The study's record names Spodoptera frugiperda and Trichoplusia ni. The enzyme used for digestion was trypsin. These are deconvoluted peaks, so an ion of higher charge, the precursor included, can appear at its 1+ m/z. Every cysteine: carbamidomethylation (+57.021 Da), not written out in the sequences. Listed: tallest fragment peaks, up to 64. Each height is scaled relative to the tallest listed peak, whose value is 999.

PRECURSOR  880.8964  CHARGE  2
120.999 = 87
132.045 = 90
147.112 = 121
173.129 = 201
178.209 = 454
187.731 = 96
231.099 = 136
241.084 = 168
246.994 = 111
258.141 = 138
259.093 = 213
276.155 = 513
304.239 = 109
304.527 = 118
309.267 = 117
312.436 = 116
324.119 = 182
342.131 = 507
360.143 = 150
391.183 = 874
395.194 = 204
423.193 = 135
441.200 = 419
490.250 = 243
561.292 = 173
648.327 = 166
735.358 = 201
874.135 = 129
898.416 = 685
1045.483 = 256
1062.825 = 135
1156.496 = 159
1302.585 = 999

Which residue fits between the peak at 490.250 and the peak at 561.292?
The step is 71.042; alanine (A) has residue mass 71.037 and matches it.

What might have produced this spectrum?
- EETVEQFYSSAVN(deam)EK | 0.99

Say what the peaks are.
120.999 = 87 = none
132.045 = 90 = none
147.112 = 121 = y(1)
173.129 = 201 = none
178.209 = 454 = none
187.731 = 96 = none
231.099 = 136 = a(2)
241.084 = 168 = b(2)-H2O
246.994 = 111 = none
258.141 = 138 = y(2)-H2O
259.093 = 213 = b(2)
276.155 = 513 = y(2)
304.239 = 109 = none
304.527 = 118 = none
309.267 = 117 = none
312.436 = 116 = none
324.119 = 182 = none
342.131 = 507 = b(3)-H2O
360.143 = 150 = b(3)
391.183 = 874 = y(3)
395.194 = 204 = none
423.193 = 135 = none
441.200 = 419 = b(4)-H2O
490.250 = 243 = y(4)
561.292 = 173 = y(5)
648.327 = 166 = y(6)
735.358 = 201 = y(7)
874.135 = 129 = none
898.416 = 685 = y(8)
1045.483 = 256 = y(9)
1062.825 = 135 = none
1156.496 = 159 = none
1302.585 = 999 = y(11)